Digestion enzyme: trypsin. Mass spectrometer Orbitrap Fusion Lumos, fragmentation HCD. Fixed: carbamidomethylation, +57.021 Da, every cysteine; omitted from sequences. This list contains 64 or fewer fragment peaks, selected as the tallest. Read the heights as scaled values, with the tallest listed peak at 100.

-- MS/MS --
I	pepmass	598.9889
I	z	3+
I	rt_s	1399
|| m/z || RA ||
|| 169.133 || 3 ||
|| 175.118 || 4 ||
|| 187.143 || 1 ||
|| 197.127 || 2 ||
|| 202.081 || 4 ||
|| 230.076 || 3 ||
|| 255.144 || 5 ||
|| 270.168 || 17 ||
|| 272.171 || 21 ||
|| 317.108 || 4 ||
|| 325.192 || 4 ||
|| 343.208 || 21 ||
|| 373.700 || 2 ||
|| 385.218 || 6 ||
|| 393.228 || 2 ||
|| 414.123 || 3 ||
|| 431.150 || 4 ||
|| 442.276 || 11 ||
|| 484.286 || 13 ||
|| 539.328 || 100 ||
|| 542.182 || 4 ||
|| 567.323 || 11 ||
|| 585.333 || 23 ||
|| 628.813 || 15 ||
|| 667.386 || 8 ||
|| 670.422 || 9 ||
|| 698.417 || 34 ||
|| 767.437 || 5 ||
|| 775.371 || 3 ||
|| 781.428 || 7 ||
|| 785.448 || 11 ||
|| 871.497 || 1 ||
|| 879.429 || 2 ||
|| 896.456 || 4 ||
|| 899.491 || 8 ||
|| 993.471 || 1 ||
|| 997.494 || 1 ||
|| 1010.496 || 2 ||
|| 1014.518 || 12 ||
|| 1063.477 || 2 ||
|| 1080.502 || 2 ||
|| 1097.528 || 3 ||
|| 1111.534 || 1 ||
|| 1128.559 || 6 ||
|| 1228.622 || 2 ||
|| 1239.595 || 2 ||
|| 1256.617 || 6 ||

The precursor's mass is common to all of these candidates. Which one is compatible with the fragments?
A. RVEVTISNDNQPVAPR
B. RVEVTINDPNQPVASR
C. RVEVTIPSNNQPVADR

Choice A, RVEVTISNDNQPVAPR. Number of matched b and y ions: 22 for A, 6 for B and 6 for C.

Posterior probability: 0.99
Assigned peaks: int(PV-CO) = 169.133; y1 = 175.118; int(PV) = 197.127; int(SN) = 202.081; int(ND) = 230.076; y2-NH3 = 255.144; y5++ = 270.168; y2 = 272.171; int(SND) = 317.108; y3 = 343.208; b3 = 385.218; b7++ = 393.228; int(SNDN) = 431.150; y4 = 442.276; b4 = 484.286; y5 = 539.328; b5-H2O = 567.323; b5 = 585.333; b11++ = 628.813; y6 = 667.386; a6 = 670.422; b6 = 698.417; b7-H2O = 767.437; y7 = 781.428; b7 = 785.448; a8 = 871.497; y8-NH3 = 879.429; y8 = 896.456; b8 = 899.491; y9-NH3 = 993.471; b9-NH3 = 997.494; y9 = 1010.496; b9 = 1014.518; y10-NH3 = 1080.502; y10 = 1097.528; b10-NH3 = 1111.534; b10 = 1128.559; a11 = 1228.622; b11-NH3 = 1239.595; b11 = 1256.617